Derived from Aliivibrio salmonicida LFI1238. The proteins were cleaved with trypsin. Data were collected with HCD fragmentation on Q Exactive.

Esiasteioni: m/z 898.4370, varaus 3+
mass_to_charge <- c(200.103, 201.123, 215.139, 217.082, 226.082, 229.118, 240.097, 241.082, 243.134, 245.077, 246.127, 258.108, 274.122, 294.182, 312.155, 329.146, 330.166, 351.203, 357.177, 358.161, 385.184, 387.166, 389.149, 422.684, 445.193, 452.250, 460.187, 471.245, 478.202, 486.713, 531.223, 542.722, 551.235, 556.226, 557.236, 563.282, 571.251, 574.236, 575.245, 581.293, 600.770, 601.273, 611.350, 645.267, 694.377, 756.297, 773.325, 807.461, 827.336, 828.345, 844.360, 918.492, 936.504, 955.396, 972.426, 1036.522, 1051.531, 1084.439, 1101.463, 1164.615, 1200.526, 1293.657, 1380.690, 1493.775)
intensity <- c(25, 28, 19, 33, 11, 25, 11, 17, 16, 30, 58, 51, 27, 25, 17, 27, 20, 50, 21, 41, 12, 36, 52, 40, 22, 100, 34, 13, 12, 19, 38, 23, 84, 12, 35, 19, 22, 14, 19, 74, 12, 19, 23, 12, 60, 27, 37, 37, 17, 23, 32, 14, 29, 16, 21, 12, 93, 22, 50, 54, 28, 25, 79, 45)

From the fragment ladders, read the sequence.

Since the precursor at m/z 898.4370 has charge 3+, its neutral mass is 2692.289 Da.

The y series is read from the C-terminus and starts from water plus a proton (19.018):
y2 294.182: +275.164 = a gap that could be F + K
y3 351.203: +57.021 = G
y4 452.250: +101.047 = T
y5 581.293: +129.043 = E
y6 694.377: +113.084 = L/I
y7 807.461: +113.084 = L/I
y8 936.504: +129.043 = E
y9 1051.531: +115.027 = D
y10 1164.615: +113.084 = L/I
y11 1293.657: +129.042 = E
y12 1380.690: +87.033 = S
y13 1493.775: +113.085 = L/I
What is left from the last y ion to MH+: 1199.52 = a stretch of undetermined residues

b series, read from the N-terminus, starting from a proton (1.007):
b2 274.122: +273.115 = a gap that could be C(+57.02) + L/I, or S + W
b3 389.149: +115.027 = D
b4 460.187: +71.038 = A
b5 531.223: +71.036 = A
b6 645.267: +114.044 = N
b7 773.325: +128.058 = Q
b8 844.360: +71.035 = A
b9 972.426: +128.066 = Q
b10 1101.463: +129.037 = E
b11 1200.526: +99.063 = V

From these steps alone: [273.115]DAANQAQEVLSELDELLETG[275.164]. Any L could be I.

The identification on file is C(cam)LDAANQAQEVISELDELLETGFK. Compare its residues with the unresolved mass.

273.115: C(cam)L, 273.115 by calculation
275.164: FK, 275.163 by calculation
The whole peptide comes to 2692.290 Da, against 2692.289 measured.

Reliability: 99%
Fragment annotation: 200.103 QA internal, 201.123 IS internal, 215.139 EL-CO internal, 217.082 SE internal, 229.118 LD internal, 240.097 QE-H2O internal, 243.134 EL internal, 245.077 DE internal, 246.127 a2, 258.108 QE internal, 274.122 b2, 294.182 y2, 312.155 ISE-H2O internal, 329.146 AQE internal, 330.166 ISE internal, 351.203 y3, 357.177 QEV internal, 358.161 ELD internal, 385.184 AANQ internal, 389.149 b3, 445.193 SELD internal, 452.250 y4, 460.187 b4, 471.245 LDEL internal, 531.223 b5, 563.282 y5-H2O, 581.293 y5, 645.267 b6, 694.377 y6, 756.297 b7-NH3, 773.325 b7, 807.461 y7, 827.336 b8-NH3, 844.360 b8, 918.492 y8-H2O, 936.504 y8, 955.396 b9-NH3, 972.426 b9, 1051.531 y9, 1084.439 b10-NH3, 1101.463 b10, 1164.615 y10, 1200.526 b11, 1293.657 y11, 1380.690 y12, 1493.775 y13